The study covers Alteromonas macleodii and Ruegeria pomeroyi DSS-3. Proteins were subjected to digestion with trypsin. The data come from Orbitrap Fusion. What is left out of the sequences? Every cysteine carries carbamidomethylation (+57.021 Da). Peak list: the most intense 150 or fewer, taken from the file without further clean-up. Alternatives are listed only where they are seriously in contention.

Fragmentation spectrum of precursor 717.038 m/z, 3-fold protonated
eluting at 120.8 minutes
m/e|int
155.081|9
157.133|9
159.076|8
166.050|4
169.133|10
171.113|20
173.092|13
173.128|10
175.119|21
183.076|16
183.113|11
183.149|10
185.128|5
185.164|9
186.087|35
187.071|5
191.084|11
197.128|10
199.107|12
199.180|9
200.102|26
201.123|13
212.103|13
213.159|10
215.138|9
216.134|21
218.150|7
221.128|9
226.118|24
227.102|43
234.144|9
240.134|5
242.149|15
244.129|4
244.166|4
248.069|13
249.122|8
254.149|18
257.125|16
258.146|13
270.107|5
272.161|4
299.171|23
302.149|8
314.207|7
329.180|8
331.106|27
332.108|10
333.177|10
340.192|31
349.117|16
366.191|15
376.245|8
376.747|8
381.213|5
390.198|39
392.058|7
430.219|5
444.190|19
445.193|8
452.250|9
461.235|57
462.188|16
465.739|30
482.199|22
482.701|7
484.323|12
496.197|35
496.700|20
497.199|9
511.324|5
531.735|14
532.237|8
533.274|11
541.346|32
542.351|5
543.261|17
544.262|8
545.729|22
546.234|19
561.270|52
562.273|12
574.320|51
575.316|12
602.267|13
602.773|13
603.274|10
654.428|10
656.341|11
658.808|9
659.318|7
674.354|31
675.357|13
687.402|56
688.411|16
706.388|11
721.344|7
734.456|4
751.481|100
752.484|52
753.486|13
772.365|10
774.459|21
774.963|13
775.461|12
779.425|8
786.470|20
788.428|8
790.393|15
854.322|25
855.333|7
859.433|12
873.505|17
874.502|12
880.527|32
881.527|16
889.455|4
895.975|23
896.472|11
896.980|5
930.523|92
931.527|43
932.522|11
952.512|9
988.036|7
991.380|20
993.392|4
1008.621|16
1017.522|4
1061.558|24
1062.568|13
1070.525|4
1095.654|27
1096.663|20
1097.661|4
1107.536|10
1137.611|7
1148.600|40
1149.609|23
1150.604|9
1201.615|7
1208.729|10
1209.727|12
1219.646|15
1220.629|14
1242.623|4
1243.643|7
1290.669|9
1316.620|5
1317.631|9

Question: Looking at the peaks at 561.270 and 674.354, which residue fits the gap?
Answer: A gap of 113.084 fits leucine or isoleucine (L/I), residue mass 113.084.

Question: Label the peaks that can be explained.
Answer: 186.087 int. AGG; 226.118 int. GSV-H2O; 242.149 int. LAG; 244.129 int. GSV; 248.069 b2; 257.125 int. GQA; 258.146 y2-H2O; 299.171 int. IGQ; 314.207 int. TLV; 331.106 b3-H2O; 332.108 b3-H2O M+1; 333.177 y3; 349.117 b3; 390.198 y4; 444.190 b4-H2O; 445.193 b4-H2O M+1; 461.235 y5; 533.274 a5; 543.261 b5-H2O; 544.262 b5-H2O M+1; 561.270 b5; 562.273 b5 M+1; 574.320 y6; 656.341 b6-H2O; 674.354 b6; 675.357 b6 M+1; 687.402 y7; 688.411 y7 M+1; 786.470 y8; 859.433 b8; 873.505 y9; 874.502 y9 M+1; 930.523 y10; 931.527 y10 M+1; 932.522 y10 M+2; 1061.558 y11; 1062.568 y11 M+1; 1070.525 b11-H2O; 1148.600 y12; 1149.609 y12 M+1; 1150.604 y12 M+2; 1201.615 y13-H2O; 1290.669 y14

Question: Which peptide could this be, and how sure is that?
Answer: CSTLVIGQAASMGSVLLAGGEK, confident

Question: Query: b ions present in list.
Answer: b2, b3, b5, b6 and b8.

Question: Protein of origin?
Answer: ATP-dependent Clp protease proteolytic subunit (clpP, Q5LUQ0, Ruegeria pomeroyi), residues 97 to 118.

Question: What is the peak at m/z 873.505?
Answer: The ion observed at m/z 873.505 is y9. It represents the last 9 residues (SVLLAGGEK), charge 1+.